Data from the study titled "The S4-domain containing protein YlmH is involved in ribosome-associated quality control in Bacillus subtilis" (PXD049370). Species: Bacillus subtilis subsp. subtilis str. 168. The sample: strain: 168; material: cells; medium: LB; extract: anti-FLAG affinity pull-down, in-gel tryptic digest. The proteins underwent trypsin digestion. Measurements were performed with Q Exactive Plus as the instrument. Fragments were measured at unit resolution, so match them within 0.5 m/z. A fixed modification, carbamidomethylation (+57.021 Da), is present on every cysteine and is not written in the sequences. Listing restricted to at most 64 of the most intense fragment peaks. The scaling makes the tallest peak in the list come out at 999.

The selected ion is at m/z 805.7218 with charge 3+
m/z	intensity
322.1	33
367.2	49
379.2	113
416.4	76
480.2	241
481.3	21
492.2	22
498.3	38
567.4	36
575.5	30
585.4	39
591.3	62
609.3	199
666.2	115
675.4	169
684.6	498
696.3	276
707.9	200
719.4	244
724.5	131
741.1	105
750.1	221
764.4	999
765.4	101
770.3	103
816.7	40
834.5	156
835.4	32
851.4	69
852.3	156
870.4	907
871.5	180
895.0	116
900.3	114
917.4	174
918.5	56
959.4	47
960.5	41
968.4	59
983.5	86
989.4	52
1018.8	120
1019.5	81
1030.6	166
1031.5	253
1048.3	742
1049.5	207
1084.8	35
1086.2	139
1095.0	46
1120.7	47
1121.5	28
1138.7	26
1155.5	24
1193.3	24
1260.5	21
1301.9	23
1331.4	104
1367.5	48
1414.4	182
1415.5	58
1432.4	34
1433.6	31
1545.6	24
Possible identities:
#1 ILYANTQLMPDATISSSETGM(ox)R: 0.99
Molecular formula: C101H167N27O37S2; Calculated mass: 2414.1458 Da; Mass error: -0.9 ppm; Intensity explained: 66%; Bond coverage: 12 of 21; Protein: DNA integrity scanning protein DisA (disA, P37573); Position in protein: 89-110; Taxon: Bacillus subtilis; Neutral mass: 2414.144 Da; Order not shown by the fragments: Y3-N5, T6-L8, P10-D11, I14-S16, M21-R22
Peak labels:
322.1  y2
379.2  y3
480.2  y4
609.3  y5
696.3  y6
983.5  y9
492.2  y9++
1155.5  y11
1367.5  y13
684.6  y13++
750.1  y14++
1095.0  y20++
575.5  b5
917.4  b8
1260.5  b11
1331.4  b12
666.2  b12++
968.4  b18++
1018.8  b19++
591.3  y5-H2O
852.3  y8-H2O
675.4  y13-H2O++
741.1  y14-H2O++
1086.2  y20-H2O++
1030.6  b9-H2O
1031.5  b9-NH3
707.9  b13-H2O++
764.4  b14-H2O++
851.4  b16-H2O++
895.0  b17-H2O++
870.4  y8 or y16++
481.3  y4 isotope
918.5  b8 isotope